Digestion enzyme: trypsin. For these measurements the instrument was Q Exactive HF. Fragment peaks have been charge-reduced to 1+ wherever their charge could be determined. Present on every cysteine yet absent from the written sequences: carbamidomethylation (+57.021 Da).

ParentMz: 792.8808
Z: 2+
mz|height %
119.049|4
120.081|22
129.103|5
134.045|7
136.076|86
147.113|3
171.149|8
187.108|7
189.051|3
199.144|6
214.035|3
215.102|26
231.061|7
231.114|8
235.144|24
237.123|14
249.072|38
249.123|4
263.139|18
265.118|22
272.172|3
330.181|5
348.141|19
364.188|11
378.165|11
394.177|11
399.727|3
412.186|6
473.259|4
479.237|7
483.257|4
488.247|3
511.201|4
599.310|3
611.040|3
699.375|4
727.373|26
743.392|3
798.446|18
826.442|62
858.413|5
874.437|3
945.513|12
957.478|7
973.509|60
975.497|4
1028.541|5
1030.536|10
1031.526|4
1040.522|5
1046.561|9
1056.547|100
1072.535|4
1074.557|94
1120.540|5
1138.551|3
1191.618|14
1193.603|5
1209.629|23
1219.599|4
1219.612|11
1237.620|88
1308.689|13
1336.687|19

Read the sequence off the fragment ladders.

The neutral mass calculated from the precursor m/z 792.8808 and charge 2+ is 1583.747 Da.

Starting from water plus a proton (19.018), the y series reads from the C-terminus:
y1 134.045: +115.027 = D
y2 249.072: +115.027 = D
y3 348.141: +99.069 = V
y4 511.201: +163.060 = Y
Last y -> MH+ (whole peptide): 1073.55 = a gap (residues unknown)

b series, N-terminal residue first, counted from a proton (1.007):
b2 199.144: +198.137 = tentatively V + V
b(n) 599.310: +400.166 = a gap (residues unknown)
b(n) 727.373: +128.063 = Q
b(n) 826.442: +99.069 = V
b(n) 973.509: +147.067 = F
b(n) 1074.557: +101.048 = T
b(n) 1237.620: +163.063 = Y
b(n) 1336.687: +99.067 = V
The whole peptide (MH+ - H2O) lies 230.06 above the last b ion, matching tentatively D + D

Result: [gap 198.137][gap 400.166]QVFTYVDD, incomplete where a mass is shown.

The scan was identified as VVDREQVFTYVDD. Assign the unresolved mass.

198.137 = VV (calculated 198.137)
400.166 = DRE (calculated 400.171)
The peptide's calculated mass is 1583.747 Da.

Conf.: firm
Fragment annotation:
b9-H2O: 1056.547
b9: 1074.557
b10: 1237.620
immonium Y: 136.076
b7: 826.442
b8: 973.509
y2: 249.072
VD internal: 215.102
b6: 727.373
YV-CO internal: 235.144
a10: 1209.629
TY internal: 265.118
immonium F: 120.081
y3: 348.141
b11: 1336.687
a7: 798.446
YV internal: 263.139
TY-CO internal: 237.123
a11: 1308.689
a8: 945.513
YVD internal: 378.165
FTY-H2O internal: 394.177
b10-H2O: 1219.612
b6++: 364.188
a9: 1046.561
a2: 171.149
FT-H2O internal: 231.114
VD-CO internal: 187.108
y2-H2O: 231.061
y1: 134.045
b2: 199.144
FTY internal: 412.186
FT internal: 249.123
y4: 511.201
a6: 699.375
b5: 599.310